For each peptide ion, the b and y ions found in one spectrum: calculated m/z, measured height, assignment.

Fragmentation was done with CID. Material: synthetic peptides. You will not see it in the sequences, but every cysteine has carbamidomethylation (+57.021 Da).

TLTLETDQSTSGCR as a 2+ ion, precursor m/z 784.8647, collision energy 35
316.19 10 = b3
335.15 4 = y2
392.17 28 = y3
398.17 1 = y7^2
429.27 6 = b4
479.20 52 = y4
506.21 1 = y9^2
558.31 17 = b5
570.73 4 = y10^2
580.25 36 = y5
627.27 24 = y11^2
659.36 15 = b6
667.28 69 = y6
677.80 78 = y12^2
734.34 3 = y13^2
774.39 18 = b7
795.34 32 = y7
902.45 22 = b8
910.37 49 = y8
989.48 14 = b9
1011.42 100 = y9
1090.53 11 = b10
1140.46 58 = y10
1177.56 9 = b11
1234.58 2 = b12
1253.54 27 = y11
1354.59 16 = y12
1394.61 8 = b13

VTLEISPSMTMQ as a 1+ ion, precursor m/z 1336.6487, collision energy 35
379.16 1 = y3
510.21 2 = y4
556.33 1 = b5
597.24 1 = y5
643.37 3 = b6
694.29 100 = y6
740.42 3 = b7
781.32 74 = y7
827.45 10 = b8
894.41 13 = y8
958.49 25 = b9
1023.45 18 = y9
1059.54 41 = b10
1136.53 17 = y10
1190.58 47 = b11

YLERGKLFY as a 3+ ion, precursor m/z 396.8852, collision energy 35
182.08 7 = y1
277.15 8 = b2
281.65 1 = b4^2
310.16 1 = b5^2
314.18 1 = y5^2
329.15 2 = y2
374.21 1 = b6^2
392.23 1 = y6^2
406.20 1 = b3
430.75 1 = b7^2
442.23 1 = y3
456.75 96 = y7^2
504.29 9 = b8^2
513.29 100 = y8^2
562.30 1 = b4
570.33 1 = y4
619.32 1 = b5
627.35 1 = y5
747.41 1 = b6
783.45 1 = y6
860.50 1 = b7
912.49 1 = y7

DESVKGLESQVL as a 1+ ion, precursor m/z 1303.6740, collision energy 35
431.18 10 = b4
446.26 2 = y4
559.27 12 = b5
575.30 2 = y5
616.29 29 = b6
688.39 7 = y6
729.38 77 = b7
745.41 17 = y7
858.42 85 = b8
873.50 87 = y8
945.45 30 = b9
972.57 20 = y9
1059.60 41 = y10
1073.51 59 = b10
1172.58 100 = b11
1188.65 28 = y11

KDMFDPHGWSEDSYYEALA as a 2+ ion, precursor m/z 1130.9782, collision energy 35
375.17 1 = b3
403.22 1 = y4
522.24 1 = b4
566.28 1 = y5
601.26 1 = b10^2
637.27 27 = b5
723.29 1 = b12^2
729.35 1 = y6
734.32 1 = b6
764.32 1 = y13^2
812.85 1 = y14^2
816.38 1 = y7
848.34 2 = b14^2
870.36 1 = y15^2
871.38 5 = b7
928.40 4 = b8
929.87 5 = b15^2
931.40 1 = y8
943.90 2 = y16^2
994.39 13 = b16^2
1009.42 1 = y17^2
1029.91 41 = b17^2
1060.45 2 = y9
1066.93 7 = y18^2
1086.45 100 = b18^2
1114.48 6 = b9
1147.48 1 = y10
1201.51 2 = b10
1330.55 2 = b11
1333.56 1 = y11
1390.58 2 = y12
1445.58 5 = b12
1527.64 1 = y13
1532.61 1 = b13
1624.69 29 = y14
1695.67 2 = b14
1739.72 1 = y15
1858.74 1 = b15
1886.79 1 = y16
1987.78 1 = b16

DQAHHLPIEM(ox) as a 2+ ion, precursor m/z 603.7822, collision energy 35
244.09 4 = b2
295.10 11 = y2
295.13 11 = b5^2
315.13 2 = b3
351.67 1 = b6^2
378.19 1 = y6^2
400.20 4 = b7^2
408.18 3 = y3
446.72 1 = y7^2
452.19 5 = b4
456.74 7 = b8^2
482.24 5 = y8^2
505.23 81 = y4
521.26 62 = b9^2
546.27 15 = y9^2
589.25 13 = b5
618.32 9 = y5
702.33 100 = b6
755.38 7 = y6
799.38 6 = b7
892.43 7 = y7
912.47 41 = b8
963.47 8 = y8
1041.51 30 = b9
1091.53 1 = y9

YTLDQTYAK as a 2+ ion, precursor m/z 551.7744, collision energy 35
218.15 3 = y2
265.12 29 = b2
363.18 1 = y6^2
378.20 2 = b3
381.21 6 = y3
419.72 9 = y7^2
470.24 3 = y8^2
482.26 8 = y4
493.23 7 = b4
610.32 12 = y5
621.29 2 = b5
722.34 2 = b6
725.35 39 = y6
838.43 100 = y7
885.40 1 = b7
939.48 12 = y8
956.44 2 = b8

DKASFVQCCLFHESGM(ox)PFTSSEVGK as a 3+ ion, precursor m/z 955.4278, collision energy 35
275.14 1 = b5^2
303.20 6 = y3
315.17 7 = b3
354.18 1 = y7^2
402.20 4 = b4
432.25 4 = y4
476.24 4 = y9^2
519.28 10 = y5
549.27 11 = b5
578.27 2 = y11^2
605.27 1 = b10^2
606.31 17 = y6
621.79 4 = y12^2
648.34 22 = b6
686.31 2 = y13^2
707.36 22 = y7
747.34 31 = b12^2
754.84 21 = y14^2
776.39 14 = b7
811.86 48 = b13^2
828.37 18 = y15^2
854.43 7 = y8
855.37 31 = b14^2
883.88 8 = b15^2
884.91 19 = y16^2
936.42 21 = b8
957.40 1 = b16^2
964.93 5 = y17^2
1044.94 39 = y18^2
1079.46 14 = b18^2
1096.46 6 = b9
1098.51 11 = y10
1108.97 38 = y19^2
1129.99 15 = b19^2
1155.54 22 = y11
1173.50 7 = b20^2
1209.54 11 = b10
1217.02 1 = b21^2
1232.04 48 = y21^2
1242.57 36 = y12
1281.54 28 = b22^2
1311.08 100 = y23^2
1331.07 6 = b23^2
1356.61 17 = b11
1359.59 11 = b24^2
1371.61 15 = y13
1375.12 1 = y24^2
1493.67 4 = b12
1508.67 7 = y14
1622.71 1 = b13
1655.74 3 = y15
1709.74 1 = b14
1766.76 1 = b15
1768.82 1 = y16
1913.80 1 = b16
1928.85 1 = y17

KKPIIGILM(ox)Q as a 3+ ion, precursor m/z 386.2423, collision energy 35
129.10 2 = b2^2
147.08 23 = y1
234.17 1 = b4^2
257.20 1 = b2
290.71 7 = b5^2
294.11 6 = y2
319.22 1 = b6^2
375.77 8 = b7^2
407.20 3 = y3
432.31 28 = b8^2
467.33 1 = b4
505.83 100 = b9^2
514.81 14 = y9^2
520.28 1 = y4
577.30 3 = y5
580.42 1 = b5
637.44 1 = b6
690.39 1 = y6
750.52 2 = b7
803.47 1 = y7
863.61 1 = b8
900.52 1 = y8

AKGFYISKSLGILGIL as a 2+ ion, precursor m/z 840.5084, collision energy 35
245.19 1 = y2
257.16 1 = b3
302.21 1 = y3
404.23 2 = b4
415.29 3 = y4
448.26 1 = b8^2
457.31 1 = y9^2
528.38 1 = y5
548.31 1 = b10^2
557.37 1 = y11^2
567.29 6 = b5
576.82 1 = b11^2
585.40 2 = y6
633.37 7 = b12^2
680.38 25 = b6
689.91 27 = b13^2
698.48 1 = y7
712.43 1 = y13^2
718.42 28 = b14^2
740.94 1 = y14^2
767.41 6 = b7
774.96 100 = b15^2
785.51 2 = y8
804.99 2 = y15^2
895.50 7 = b8
913.61 4 = y9
982.54 6 = b9
1000.64 13 = y10
1095.62 10 = b10
1113.72 7 = y11
1152.64 4 = b11
1265.73 20 = b12
1276.79 5 = y12
1378.81 3 = b13
1423.86 1 = y13
1435.83 2 = b14
1480.88 6 = y14
1548.91 1 = b15

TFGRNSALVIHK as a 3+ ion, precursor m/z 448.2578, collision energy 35
147.11 2 = y1
199.13 1 = y3^2
248.67 4 = y4^2
249.12 14 = b2
284.17 4 = y2
288.65 1 = b5^2
305.21 6 = y5^2
306.14 3 = b3
332.16 3 = b6^2
340.73 3 = y6^2
367.68 8 = b7^2
384.24 2 = y7^2
397.26 20 = y3
424.22 10 = b8^2
462.25 1 = b4
473.76 5 = b9^2
496.32 32 = y4
519.31 2 = y9^2
530.30 2 = b10^2
547.83 100 = y10^2
576.29 3 = b5
598.83 8 = b11^2
609.41 36 = y5
621.36 25 = y11^2
663.32 3 = b6
680.45 3 = y6
734.36 12 = b7
767.48 1 = y7
847.44 6 = b8
881.52 1 = y8
946.51 1 = b9
1059.59 2 = b10

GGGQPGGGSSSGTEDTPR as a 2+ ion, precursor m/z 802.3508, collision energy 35
272.17 8 = y2
300.13 2 = b4
373.22 16 = y3
397.18 3 = b5
454.20 1 = b6
488.25 12 = y4
511.23 3 = b7
547.24 2 = y11^2
568.25 3 = b8
575.75 2 = y12^2
604.26 4 = y13^2
617.29 4 = y5
652.79 100 = y14^2
655.28 11 = b9
716.82 4 = y15^2
718.34 4 = y6
742.31 2 = b10
745.33 11 = y16^2
775.36 11 = y7
829.34 3 = b11
862.39 6 = y8
886.36 1 = b12
949.42 4 = y9
1036.45 4 = y10
1093.48 4 = y11
1116.46 3 = b14
1150.50 2 = y12
1207.52 7 = y13
1231.48 26 = b15
1304.57 37 = y14
1332.53 3 = b16

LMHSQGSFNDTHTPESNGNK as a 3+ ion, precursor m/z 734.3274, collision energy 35
245.13 2 = b2
260.13 1 = y5^2
261.16 1 = y2
318.18 3 = y3
371.17 1 = b7^2
373.18 1 = y7^2
382.19 21 = b3
432.22 3 = y4
444.71 1 = b8^2
469.22 9 = b4
492.23 8 = y9^2
501.73 5 = b9^2
519.25 12 = y5
542.75 47 = y10^2
559.24 1 = b10^2
597.28 15 = b5
600.27 6 = y11^2
648.29 15 = y6
654.30 11 = b6
657.29 5 = y12^2
678.29 30 = b12^2
728.82 21 = b13^2
741.33 3 = b7
745.35 83 = y7
774.34 5 = y14^2
802.85 45 = y15^2
841.86 8 = b15^2
846.40 33 = y8
888.40 4 = b8
910.40 100 = y17^2
942.40 2 = b17^2
970.91 10 = b18^2
978.93 40 = y18^2
983.45 6 = y9
1002.45 3 = b9
1084.50 7 = y10
1117.47 33 = b10
1199.53 1 = y11
1218.52 8 = b11
1313.57 1 = y12
1355.58 2 = b12
1456.63 1 = b13
1460.64 1 = y13